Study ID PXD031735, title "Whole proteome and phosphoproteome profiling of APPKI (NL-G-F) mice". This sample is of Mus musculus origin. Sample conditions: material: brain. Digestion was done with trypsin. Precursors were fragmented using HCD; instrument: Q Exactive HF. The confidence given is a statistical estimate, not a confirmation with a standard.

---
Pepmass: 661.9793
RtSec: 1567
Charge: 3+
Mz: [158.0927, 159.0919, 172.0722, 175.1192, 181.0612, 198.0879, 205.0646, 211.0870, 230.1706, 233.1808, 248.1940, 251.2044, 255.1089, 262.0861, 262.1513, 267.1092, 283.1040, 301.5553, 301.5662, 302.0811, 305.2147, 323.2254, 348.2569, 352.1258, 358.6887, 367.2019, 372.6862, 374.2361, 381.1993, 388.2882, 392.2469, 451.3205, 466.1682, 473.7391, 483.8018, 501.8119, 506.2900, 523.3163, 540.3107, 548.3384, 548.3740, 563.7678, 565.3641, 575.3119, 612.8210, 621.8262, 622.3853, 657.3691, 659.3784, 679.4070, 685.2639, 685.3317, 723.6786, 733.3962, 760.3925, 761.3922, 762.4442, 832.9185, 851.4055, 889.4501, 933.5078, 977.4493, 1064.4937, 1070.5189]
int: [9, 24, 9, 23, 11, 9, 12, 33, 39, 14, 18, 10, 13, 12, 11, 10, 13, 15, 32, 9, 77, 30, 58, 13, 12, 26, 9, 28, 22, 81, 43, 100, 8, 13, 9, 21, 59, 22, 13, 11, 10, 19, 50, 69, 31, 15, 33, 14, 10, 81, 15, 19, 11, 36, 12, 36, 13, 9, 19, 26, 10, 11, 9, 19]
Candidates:
- [+304.2071]-SNS[+79.9663]WQGNM[+15.9949]GGNK[+304.2071] [0.99]
Elemental formula: C67[13C]14H129N20[15N]4O29PS
Mass error: -0.3 ppm
Matched intensity: 41%
Backbone bonds with an ion: 6 of 11
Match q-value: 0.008
Protein: Disintegrin and metalloproteinase domain-containing protein 22 (Adam22, Q9R1V6)
Location: 830-841
Peak labels: 451.32: y(1), 565.36: y(2), 622.39: y(3), 679.41: y(4), 392.25: b(1), 506.29: b(2), 548.34: y(2)-NH3, 762.44: y(5)-CH4SO, 933.51: y(7)-CH4SO, 575.31: b(3)-H3PO4, 761.39: b(4)-H3PO4, 889.45: b(5)-H3PO4, 262.09: int(M[+15.9949]GG), 159.09: W immonium, 305.21: intact tag